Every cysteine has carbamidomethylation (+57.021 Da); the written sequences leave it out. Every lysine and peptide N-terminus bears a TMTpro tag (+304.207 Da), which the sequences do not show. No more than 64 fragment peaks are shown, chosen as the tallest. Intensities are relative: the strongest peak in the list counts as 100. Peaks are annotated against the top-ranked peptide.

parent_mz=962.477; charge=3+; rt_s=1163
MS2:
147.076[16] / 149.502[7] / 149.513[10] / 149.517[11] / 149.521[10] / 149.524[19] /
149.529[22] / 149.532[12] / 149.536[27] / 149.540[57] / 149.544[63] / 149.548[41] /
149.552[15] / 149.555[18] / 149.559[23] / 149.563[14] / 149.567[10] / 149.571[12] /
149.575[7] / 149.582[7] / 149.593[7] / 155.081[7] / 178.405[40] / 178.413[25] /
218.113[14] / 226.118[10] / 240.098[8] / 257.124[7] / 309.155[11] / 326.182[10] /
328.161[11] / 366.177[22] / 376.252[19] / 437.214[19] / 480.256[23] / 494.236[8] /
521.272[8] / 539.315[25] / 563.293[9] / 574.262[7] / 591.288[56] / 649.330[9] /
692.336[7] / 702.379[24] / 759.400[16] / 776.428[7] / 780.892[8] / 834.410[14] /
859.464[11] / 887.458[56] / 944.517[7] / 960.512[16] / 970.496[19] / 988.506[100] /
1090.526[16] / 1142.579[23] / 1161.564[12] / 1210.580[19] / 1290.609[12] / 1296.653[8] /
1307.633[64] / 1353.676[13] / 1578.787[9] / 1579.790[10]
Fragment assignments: y1 (147.076), y2 (218.113), y11 (1210.580), y12 (1307.633), b1 (376.252), b2 (539.315), b3 (702.379), b4 (759.400), b5 (887.458), b6 (988.506), b8 (1142.579), b10 (1296.653), b11 (1353.676), b13 (1578.787), y3-H2O (328.161), y12-NH3 (1290.609), b6-H2O (970.496), a5 (859.464), a6 (960.512), int PGPG (309.155), int PGPGG (366.177), int PGGPQ (437.214), int PPPTQ (521.272), int PPPTQQ (649.330), b13 isotope (1579.790)
Shortlist:
1) AYYGQTPGPGGPQPPPTQQGQQQAQ: almost certain, 99%
Protein: Far upstream element-binding protein 2 (KHSRP, Q92945)
Observed mass: 2884.409 Da
Peptide ends: one end was not made by the enzyme

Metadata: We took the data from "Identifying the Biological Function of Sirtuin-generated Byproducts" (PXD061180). Sample source (organism): Homo sapiens. Sample details: strain: HCT116; material: cell lysate; extract: soluble fraction after 48-58 °C heat gradient; multiplexed treatments: water control, O-acetyl-ADP-ribose, ADP-ribose, nicotinamide, NAD, AMP (1 mM each). The digesting enzyme was trypsin. MS2 spectra: HCD, acquired on Orbitrap Fusion Lumos.